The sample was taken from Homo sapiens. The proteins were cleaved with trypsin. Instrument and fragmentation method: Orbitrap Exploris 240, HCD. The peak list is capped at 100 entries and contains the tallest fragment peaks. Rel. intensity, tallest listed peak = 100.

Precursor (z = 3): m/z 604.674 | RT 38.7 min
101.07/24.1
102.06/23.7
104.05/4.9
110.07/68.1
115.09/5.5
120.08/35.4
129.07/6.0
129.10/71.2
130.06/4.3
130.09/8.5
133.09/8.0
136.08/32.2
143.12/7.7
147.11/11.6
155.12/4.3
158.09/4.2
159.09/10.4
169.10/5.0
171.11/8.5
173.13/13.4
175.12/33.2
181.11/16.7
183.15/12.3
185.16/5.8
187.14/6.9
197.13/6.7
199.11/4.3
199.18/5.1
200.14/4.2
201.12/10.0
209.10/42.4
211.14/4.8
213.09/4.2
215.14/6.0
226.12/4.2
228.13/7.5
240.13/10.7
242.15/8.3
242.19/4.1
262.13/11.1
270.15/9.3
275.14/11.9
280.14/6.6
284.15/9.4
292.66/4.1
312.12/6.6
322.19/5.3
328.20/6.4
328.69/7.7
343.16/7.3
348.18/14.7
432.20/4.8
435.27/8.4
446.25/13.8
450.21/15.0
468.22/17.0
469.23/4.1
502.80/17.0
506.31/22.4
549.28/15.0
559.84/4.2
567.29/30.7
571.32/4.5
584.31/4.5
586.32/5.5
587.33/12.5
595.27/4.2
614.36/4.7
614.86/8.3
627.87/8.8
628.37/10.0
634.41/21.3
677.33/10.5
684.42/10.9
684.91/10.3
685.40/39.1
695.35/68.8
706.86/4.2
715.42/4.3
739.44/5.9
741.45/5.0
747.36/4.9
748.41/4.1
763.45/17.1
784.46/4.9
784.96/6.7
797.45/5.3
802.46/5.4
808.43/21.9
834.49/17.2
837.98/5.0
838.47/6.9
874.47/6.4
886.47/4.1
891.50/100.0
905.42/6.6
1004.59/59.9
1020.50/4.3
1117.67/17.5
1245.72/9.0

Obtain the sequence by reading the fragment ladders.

The precursor ion (m/z 604.674, charge 3+) has a neutral mass of 1811.000 Da.

y ladder from the C-terminus, baseline water + proton = 19.018:
y1 175.12: +156.10 = R
y2 322.19: +147.07 = F
y3 435.27: +113.08 = L/I
y4 506.31: +71.04 = A
y5 634.41: +128.10 = K
y6 763.45: +129.04 = E
y7 834.49: +71.04 = A
y8 891.50: +57.01 = G
y9 1004.59: +113.09 = L/I
y10 1117.67: +113.08 = L/I
From the final y ion to the whole peptide (MH+): 694.34 = a gap, not read here

b ladder as read from the N-terminus, with a proton (1.007) as the base:
b2 209.10: +208.09 = a gap consistent with A + H
b3 280.14: +71.04 = A
b5 468.22: +188.08 = a gap consistent with G + M, or S + T
b6 567.29: +99.07 = V
b7 695.35: +128.06 = Q
b8 808.43: +113.08 = L/I

Partial sequence: (208.09 Da)A(188.08 Da)VQLLGAEKALFR. Read L as L or I.

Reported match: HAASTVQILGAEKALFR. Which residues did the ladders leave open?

The gap of 208.09 is HA, calculated 208.096.
The gap of 188.08 is ST, calculated 188.080.
Calculated mass 1811.005 Da; observed 1811.000 Da.

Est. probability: 99%
Matched peaks:
- y1, 175.12
- y2, 322.19
- y3, 435.27
- y4, 506.31
- y5, 634.41
- y6, 763.45
- y7, 834.49
- y8, 891.50
- y8^2, 446.25
- y9, 1004.59
- y9^2, 502.80
- y10, 1117.67
- y15^2, 802.46
- y16^2, 837.98
- b2, 209.10
- b3, 280.14
- b5, 468.22
- b6, 567.29
- b6^2, 284.15
- b7, 695.35
- b7^2, 348.18
- b8, 808.43
- y1-NH3, 158.09
- y8-NH3, 874.47
- y11-H2O^2, 614.36
- y11-NH3^2, 614.86
- b3-H2O, 262.13
- b5-H2O, 450.21
- b6-H2O, 549.28
- b6-H2O^2, 275.14
- b7-H2O, 677.33
- a2, 181.11
- internal GA, 129.07
- internal LG-CO, 143.12
- internal LG, 171.11
- internal TV-CO, 173.13
- internal KA, 200.14
- internal TV, 201.12
- internal VQ, 228.13
- internal QI, 242.15
- imm(Q), 101.07
- imm(E), 102.06
- imm(H), 110.07
- imm(F), 120.08